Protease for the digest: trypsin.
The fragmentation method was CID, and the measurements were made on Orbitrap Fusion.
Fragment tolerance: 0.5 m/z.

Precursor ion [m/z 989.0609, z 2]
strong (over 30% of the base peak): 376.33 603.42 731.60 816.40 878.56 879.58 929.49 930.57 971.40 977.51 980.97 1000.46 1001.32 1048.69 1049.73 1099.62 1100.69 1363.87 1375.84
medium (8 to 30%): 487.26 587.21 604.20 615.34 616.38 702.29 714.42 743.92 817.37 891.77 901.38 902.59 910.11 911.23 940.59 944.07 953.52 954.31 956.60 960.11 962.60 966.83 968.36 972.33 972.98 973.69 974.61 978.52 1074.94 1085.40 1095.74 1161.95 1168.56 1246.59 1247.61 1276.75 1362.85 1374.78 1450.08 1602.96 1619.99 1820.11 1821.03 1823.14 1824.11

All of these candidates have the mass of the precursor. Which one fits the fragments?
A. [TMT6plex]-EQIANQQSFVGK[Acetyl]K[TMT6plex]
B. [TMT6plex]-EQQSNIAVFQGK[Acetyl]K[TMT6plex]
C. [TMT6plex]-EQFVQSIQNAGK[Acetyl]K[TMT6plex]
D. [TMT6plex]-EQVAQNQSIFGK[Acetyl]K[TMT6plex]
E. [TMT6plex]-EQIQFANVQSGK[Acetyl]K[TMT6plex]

Choose B, [TMT6plex]-EQQSNIAVFQGK[Acetyl]K[TMT6plex]. Matches (b and y ions) = 5 for A, 17 for B, 4 for C, 4 for D and 4 for E.

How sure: 0.99
Assigned peaks: 376.33 y1 +K[TMT6plex], 603.42 y3 +GK[Acetyl], 731.60 y4 +Q, 878.56 y5 +F, 977.51 y6 +V, 1048.69 y7 +A, 1362.85 y10 +SNI, 487.26 b2 +[TMT6plex]-EQ, 615.34 b3 +Q, 702.29 b4 +S, 816.40 b5 +N, 929.49 b6 +I, 1000.46 b7 +A, 1099.62 b8 +V, 1246.59 b9 +F, 1374.78 b10 +Q, 714.42 y4-NH3, 587.21 a3, 980.97 prec-NH3^2, 817.37 b5 M+1, 879.58 y5 M+1, 930.57 b6 M+1, 978.52 y6 M+1, 1049.73 y7 M+1, 1247.61 b9 M+1